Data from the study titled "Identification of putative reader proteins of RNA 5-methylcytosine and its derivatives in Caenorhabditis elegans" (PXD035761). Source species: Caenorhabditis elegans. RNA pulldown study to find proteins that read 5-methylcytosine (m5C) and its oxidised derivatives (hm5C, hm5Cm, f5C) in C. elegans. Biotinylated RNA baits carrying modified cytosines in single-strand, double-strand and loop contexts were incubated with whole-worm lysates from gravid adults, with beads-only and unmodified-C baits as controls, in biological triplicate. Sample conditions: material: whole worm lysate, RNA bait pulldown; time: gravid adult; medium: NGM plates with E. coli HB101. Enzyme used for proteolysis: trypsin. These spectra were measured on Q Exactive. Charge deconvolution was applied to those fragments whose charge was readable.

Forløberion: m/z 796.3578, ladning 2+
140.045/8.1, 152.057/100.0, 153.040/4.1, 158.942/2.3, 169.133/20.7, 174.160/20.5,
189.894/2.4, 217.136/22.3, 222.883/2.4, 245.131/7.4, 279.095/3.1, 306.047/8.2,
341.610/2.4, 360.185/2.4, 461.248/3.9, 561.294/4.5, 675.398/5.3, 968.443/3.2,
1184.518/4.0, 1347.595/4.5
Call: IMYTDYDTQWQK [good, 90%]
Modifications: none
Calculated mass: 1590.7024 Da
Precursor mass error: -0.9 ppm
Bonds covered: 4 of 11
Source protein: Dynein light chain (dlc-6, Q9XWA8)
Organism: Caenorhabditis elegans
Order not fixed by the main ion series: I1-M2, T4-D5, Y6-Q9, W10-K12
What each peak is: a2 217.14, b2 245.13, y3 461.25, y7 968.44, y9 1184.52